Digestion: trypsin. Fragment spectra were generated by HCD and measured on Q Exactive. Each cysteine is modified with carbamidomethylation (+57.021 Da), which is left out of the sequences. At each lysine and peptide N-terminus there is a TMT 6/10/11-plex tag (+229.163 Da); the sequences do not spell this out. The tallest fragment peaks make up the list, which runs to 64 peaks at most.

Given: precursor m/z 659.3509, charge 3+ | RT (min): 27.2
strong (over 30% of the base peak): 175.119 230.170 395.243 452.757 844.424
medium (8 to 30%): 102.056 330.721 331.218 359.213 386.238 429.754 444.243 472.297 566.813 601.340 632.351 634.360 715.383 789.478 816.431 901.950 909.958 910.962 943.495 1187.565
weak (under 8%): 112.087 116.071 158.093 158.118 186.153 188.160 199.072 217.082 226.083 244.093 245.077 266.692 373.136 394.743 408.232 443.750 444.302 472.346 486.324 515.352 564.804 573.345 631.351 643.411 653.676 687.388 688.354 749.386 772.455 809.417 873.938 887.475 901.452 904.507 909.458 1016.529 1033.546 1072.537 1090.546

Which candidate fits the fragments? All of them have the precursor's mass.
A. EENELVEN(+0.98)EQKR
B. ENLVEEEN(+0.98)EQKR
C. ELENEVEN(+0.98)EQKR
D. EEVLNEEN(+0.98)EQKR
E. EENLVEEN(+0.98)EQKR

The peptide is ELENEVEN(+0.98)EQKR (C).

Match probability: 0.99
Ion assignments: immonium E (102.056) | immonium R-17 (112.087) | y1-17 (158.093) | y1 (175.119) | int EN(+0.98)-28 (217.082) | int EN-18 (226.083) | cleaved tag (230.170) | int EN (244.093) | int EN(+0.98) (245.077) | y2^2 (266.692) | y3^2 (330.721) | a1 (331.218) | b1 (359.213) | int ENE (373.136) | y4-18^2 (386.238) | y4^2 (395.243) | y5-18^2 (443.750) | y5-17^2 (444.243) | a2 (444.302) | y5^2 (452.757) | b2 (472.297) | int QK (486.324) | y2-17 (515.352) | y7^2 (566.813) | a3 (573.345) | b3 (601.340) | y3-17 (643.411) | parent-17^3 (653.676) | a4 (687.388) | y9^2 (688.354) | b4 (715.383) | y4-17 (772.455) | y4 (789.478) | y11^2 (809.417) | a5 (816.431) | b5 (844.424) | y5-17 (887.475) | y5 (904.507) | b6 (943.495) | y6-17 (1016.529) | y6 (1033.546) | b7 (1072.537) | b8 (1187.565)